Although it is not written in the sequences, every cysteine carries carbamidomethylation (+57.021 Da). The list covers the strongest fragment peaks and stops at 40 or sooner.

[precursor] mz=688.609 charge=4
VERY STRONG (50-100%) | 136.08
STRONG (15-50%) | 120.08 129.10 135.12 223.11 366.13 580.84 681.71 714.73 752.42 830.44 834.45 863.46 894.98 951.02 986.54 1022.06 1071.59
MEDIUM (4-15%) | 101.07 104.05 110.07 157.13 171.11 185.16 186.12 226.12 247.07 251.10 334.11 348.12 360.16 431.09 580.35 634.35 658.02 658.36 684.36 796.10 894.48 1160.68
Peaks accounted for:
101.07	immonium Q
104.05	immonium M
129.10	y_1-H2O
136.08	immonium Y
171.11	internal VA
223.11	a_2
247.07	internal DM
251.10	b_2
334.11	internal SDM
348.12	b_3-H2O
360.16	internal DMI
366.13	b_3
634.35	y_17^3+
658.02	y_18^3+
658.36	y_18^3+ 13C
681.71	y_19^3+
714.73	y_20^3+
752.42	y_21^3+
796.10	y_22^3+
830.44	y_15^2+
834.45	y_23^3+
863.46	y_24^3+
894.48	y_16^2+
894.98	y_16^2+ 13C
951.02	y_17^2+
986.54	y_18^2+
1022.06	y_19^2+
1071.59	y_20^2+
Proposed sequence: YSDMIVAAIQAEKNRAGSSRQSIQK [90%]
Elemental formula: C115H195N37O39S | Protein: Histone H1.0 (H1-0, P07305) | Location: 28-52 | Neutral mass: 2750.407 Da | Order not fixed by the main ion series: A11-K25

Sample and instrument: The sample was sourced from Homo sapiens. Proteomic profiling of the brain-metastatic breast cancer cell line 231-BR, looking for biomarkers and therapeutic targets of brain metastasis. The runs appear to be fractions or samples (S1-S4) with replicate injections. Cleavage enzyme: trypsin. Fragmentation = HCD.